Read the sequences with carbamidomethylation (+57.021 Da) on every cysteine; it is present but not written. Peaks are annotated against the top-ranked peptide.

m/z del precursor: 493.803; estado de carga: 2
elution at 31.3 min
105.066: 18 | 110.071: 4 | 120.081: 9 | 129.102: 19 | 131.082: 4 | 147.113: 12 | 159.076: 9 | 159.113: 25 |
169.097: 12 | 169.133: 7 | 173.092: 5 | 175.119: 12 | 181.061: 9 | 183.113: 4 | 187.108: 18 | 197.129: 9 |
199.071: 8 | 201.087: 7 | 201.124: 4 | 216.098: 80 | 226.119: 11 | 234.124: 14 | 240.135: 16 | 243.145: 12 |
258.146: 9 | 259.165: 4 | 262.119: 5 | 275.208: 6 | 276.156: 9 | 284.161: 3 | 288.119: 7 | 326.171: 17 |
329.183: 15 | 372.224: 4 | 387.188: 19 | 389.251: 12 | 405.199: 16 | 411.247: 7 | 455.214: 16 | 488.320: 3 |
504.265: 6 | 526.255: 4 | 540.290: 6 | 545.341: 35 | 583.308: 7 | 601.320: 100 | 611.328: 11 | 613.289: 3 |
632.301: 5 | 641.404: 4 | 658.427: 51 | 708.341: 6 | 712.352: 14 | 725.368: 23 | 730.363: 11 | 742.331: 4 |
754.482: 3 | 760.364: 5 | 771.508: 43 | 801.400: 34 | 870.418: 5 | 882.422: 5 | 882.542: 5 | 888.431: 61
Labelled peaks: {"y1": 147.113, "y2": 275.208, "y3": 389.251, "y4": 488.320, "y5": 545.341, "y6": 658.427, "y7": 771.508, "b2": 216.098, "b3": 329.183, "y1-H2O": 129.102, "y3-NH3": 372.224, "y6-NH3": 641.404, "y7-NH3": 754.482, "y8-NH3": 882.542, "b2-NH3": 199.071}
Interpretation: SQILGVNKK (99%)
Modifications: none
Elemental formula: C43H79N13O13
Share of listed intensity explained: 33%
Bonds covered: 7 of 8
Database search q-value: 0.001
Observed mass: 985.591 Da

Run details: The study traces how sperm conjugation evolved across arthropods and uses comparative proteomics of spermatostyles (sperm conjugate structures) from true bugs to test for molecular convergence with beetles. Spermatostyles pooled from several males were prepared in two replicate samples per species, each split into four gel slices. Conditions of this sample: organism: Cuerna striata; material: spermatostyles (pooled from several males); extract: SDS-PAGE gel slice, in-gel tryptic digest; fraction: gel slice 4. The protease here was trypsin. Measurements were performed with Orbitrap Fusion Lumos as the instrument.